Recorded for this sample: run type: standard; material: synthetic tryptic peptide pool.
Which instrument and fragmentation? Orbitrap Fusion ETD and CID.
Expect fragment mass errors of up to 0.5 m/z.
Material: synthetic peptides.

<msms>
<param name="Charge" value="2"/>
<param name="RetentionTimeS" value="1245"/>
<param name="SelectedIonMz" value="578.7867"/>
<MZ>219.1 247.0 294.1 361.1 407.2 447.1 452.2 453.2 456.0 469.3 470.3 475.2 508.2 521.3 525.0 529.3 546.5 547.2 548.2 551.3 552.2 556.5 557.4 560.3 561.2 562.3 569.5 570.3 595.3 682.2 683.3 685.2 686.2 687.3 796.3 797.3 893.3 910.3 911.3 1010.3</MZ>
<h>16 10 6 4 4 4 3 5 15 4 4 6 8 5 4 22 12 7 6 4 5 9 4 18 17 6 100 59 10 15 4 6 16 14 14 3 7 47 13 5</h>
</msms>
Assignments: a2 219.1 | b2 247.0 | y2 294.1 | b3 361.1 | y3 407.2 | a4 447.1 | y8++ 456.0 | b4 475.2 | y4 508.2 | y9++ 529.3 | precursor-H2O++ 569.5 | y5 595.3 | y6 682.2 | y6 isotope 683.3 | y7 796.3 | y7 isotope 797.3 | y8-NH3 893.3 | y8 910.3 | y8 isotope 911.3 | b9 1010.3
Matches:
1. VFNNSSTLM[+15.9949]K	99%
Molecular formula: C49H81N13O17S
Theoretical neutral mass: 1155.5594 Da
Precursor error: -0.5 ppm
Cleavages seen: 9 of 9
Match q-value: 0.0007
Precursor neutral mass: 1155.559 Da